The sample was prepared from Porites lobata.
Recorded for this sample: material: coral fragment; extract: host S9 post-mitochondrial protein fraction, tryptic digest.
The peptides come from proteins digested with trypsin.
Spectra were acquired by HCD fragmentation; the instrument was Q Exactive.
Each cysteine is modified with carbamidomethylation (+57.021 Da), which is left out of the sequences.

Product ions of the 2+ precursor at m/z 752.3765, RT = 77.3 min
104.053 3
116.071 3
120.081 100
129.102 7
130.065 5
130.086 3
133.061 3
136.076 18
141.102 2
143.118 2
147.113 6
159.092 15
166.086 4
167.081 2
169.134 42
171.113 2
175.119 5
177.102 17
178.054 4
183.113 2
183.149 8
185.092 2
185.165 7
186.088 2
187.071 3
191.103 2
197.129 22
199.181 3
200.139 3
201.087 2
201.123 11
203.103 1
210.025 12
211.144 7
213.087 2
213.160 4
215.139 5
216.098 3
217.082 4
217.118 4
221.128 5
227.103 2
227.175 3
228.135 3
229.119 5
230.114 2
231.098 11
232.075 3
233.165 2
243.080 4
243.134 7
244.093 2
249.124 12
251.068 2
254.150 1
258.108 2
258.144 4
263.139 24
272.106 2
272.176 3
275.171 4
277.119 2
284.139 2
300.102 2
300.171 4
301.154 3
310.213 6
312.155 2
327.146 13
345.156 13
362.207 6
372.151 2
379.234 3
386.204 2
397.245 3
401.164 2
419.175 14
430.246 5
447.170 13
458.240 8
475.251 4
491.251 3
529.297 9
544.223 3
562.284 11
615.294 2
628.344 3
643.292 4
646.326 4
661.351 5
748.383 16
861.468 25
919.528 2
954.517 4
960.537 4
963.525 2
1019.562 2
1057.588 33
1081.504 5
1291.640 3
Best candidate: [-17.0265]-QMGFPVLSVSAEQK
Posterior probability: 0.99
Molecular formula: C67H106N16O21S; Precursor mass error: -3.6 ppm; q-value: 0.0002
Peak identities: 104.053 = immonium M, 120.081 = immonium F, 129.102 = y1-H2O, 130.086 = y1-NH3, 147.113 = y1, 243.080 = b2, 258.144 = y2-NH3, 272.106 = a3, 275.171 = y2, 300.102 = b3, 310.213 = internal PVL, 386.204 = y3-H2O, 397.245 = internal PVLS, 419.175 = a4, 447.170 = b4, 475.251 = y4, 529.297 = y10++, 544.223 = b5, 562.284 = y5, 615.294 = a6, 643.292 = b6, 661.351 = y6, 748.383 = y7, 861.468 = y8, 960.537 = y9, 1057.588 = y10